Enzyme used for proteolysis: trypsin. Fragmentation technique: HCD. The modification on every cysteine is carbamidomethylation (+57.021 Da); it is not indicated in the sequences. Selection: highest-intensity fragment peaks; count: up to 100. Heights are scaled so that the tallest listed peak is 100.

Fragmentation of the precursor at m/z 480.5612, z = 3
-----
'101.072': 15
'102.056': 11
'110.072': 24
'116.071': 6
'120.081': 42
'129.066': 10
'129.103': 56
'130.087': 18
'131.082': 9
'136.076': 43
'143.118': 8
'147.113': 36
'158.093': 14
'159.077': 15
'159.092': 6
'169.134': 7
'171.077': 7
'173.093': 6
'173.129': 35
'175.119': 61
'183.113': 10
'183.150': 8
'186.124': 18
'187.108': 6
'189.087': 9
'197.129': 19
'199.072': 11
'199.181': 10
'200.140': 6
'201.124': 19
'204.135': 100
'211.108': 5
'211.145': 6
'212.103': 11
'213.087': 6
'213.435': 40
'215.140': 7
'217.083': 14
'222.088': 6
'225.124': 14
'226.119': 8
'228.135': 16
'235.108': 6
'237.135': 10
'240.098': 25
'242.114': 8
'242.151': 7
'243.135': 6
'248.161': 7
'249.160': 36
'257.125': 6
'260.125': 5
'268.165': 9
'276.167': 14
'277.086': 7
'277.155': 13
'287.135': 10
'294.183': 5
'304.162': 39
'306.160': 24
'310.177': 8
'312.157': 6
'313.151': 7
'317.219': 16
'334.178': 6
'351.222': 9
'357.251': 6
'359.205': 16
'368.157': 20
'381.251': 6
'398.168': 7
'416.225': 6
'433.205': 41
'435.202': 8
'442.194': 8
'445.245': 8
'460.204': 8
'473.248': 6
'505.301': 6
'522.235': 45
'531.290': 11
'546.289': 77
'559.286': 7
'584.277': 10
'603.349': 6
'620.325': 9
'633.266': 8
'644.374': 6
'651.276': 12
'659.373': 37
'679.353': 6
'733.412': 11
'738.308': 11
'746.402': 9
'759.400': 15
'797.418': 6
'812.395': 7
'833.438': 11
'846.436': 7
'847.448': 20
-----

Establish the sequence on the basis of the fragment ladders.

The precursor ion at m/z 480.5612 carries charge 3+, so its neutral mass is 1438.662 Da.

With water plus a proton (19.018) as the starting point, the y ladder from the C-terminus reads:
y1 175.119: +156.101 = R
y2 304.162: +129.043 = E
y3 433.205: +129.043 = E
y4 546.289: +113.084 = L/I
y5 659.373: +113.084 = L/I
y6 746.402: +87.029 = S
y7 833.438: +87.036 = S
Remaining mass between the last y ion and MH+: 606.23 = residues not identified by this step

b series (read from the N-terminus; start 1.007, a proton):
b2 159.077: +158.070 = a gap, perhaps A + S, or G + T
b3 260.125: +101.048 = T
b5 460.204: +200.079 = a gap, perhaps A + E

b 460.204 plus y 833.438 differs from the neutral mass plus two protons by 147.03 = M(+15.99)

The steps fix <158.070>T<200.079>M[Oxidation]SSLLEER, where a mass stands for residues that they leave open. L stands for leucine or isoleucine, which have the same mass.

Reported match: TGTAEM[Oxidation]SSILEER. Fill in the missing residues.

- TG: calculated 158.069, observed 158.070
- AE: calculated 200.080, observed 200.079
Peptide mass: 1438.661 Da (calculated).

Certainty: secure
Assignments: 175.119 y1 | 304.162 y2 | 433.205 y3 | 546.289 y4 | 659.373 y5 | 746.402 y6 | 833.438 y7 | 159.077 b2 | 260.125 b3 | 460.204 b5 | 158.093 y1-17 | 287.135 y2-17 | 242.114 b3-18 | 313.151 b4-18 | 442.194 b5-18 | 131.082 a2 | 102.056 imm. E